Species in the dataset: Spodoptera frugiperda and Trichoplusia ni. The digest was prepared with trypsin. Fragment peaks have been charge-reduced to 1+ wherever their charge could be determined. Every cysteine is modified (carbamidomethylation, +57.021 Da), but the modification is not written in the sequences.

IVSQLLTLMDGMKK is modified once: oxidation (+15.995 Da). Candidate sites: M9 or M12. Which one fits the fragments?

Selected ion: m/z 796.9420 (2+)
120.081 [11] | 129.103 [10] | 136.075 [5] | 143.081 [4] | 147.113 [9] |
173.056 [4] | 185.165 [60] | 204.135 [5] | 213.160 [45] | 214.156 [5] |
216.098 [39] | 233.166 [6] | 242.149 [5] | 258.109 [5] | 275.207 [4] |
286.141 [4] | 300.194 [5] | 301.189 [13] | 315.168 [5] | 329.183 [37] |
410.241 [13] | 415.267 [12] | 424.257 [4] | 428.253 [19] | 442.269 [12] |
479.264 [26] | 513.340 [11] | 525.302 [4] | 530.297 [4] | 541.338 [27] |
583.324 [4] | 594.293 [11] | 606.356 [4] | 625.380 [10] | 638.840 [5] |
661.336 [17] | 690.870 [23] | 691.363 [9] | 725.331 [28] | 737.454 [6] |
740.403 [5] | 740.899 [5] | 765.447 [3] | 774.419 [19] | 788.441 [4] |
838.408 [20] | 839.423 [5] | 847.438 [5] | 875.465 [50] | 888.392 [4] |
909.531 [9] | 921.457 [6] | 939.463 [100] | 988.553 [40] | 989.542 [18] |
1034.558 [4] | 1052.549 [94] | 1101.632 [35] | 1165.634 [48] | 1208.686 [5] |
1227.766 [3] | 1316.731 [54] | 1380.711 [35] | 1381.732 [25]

A fit to y4 at 479.264 and y5 at 594.293 is obtained with M12 and not with M9. The position is M12, as in IVSQLLTLMDGM(+15.99)KK.

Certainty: 99%
Assigned peaks:
129.103 y1-H2O
147.113 y1
173.056 internal-DG
185.165 a2
213.160 b2
214.156 internal-QL-CO
216.098 internal-SQ
242.149 internal-QL
275.207 y2
300.194 b3
315.168 internal-VSQ
329.183 internal-SQL
410.241 b4-H2O
415.267 y4-CH4SO
428.253 b4
442.269 internal-SQLL
479.264 y4
513.340 a5
530.297 y5-CH4SO
541.338 b5
583.324 y10 2+
594.293 y5
638.840 y11-NH3 2+
661.336 y6-CH4SO
690.870 y12 2+
725.331 y6
737.454 b7-H2O
740.403 y13 2+
740.899 y13 2+ iso1
774.419 y7-CH4SO
788.441 parent-NH3 2+
838.408 y7
875.465 y8-CH4SO
921.457 y8-H2O
939.463 y8
988.553 y9-CH4SO
1052.549 y9
1101.632 y10-CH4SO
1165.634 y10
1316.731 y12-CH4SO
1380.711 y12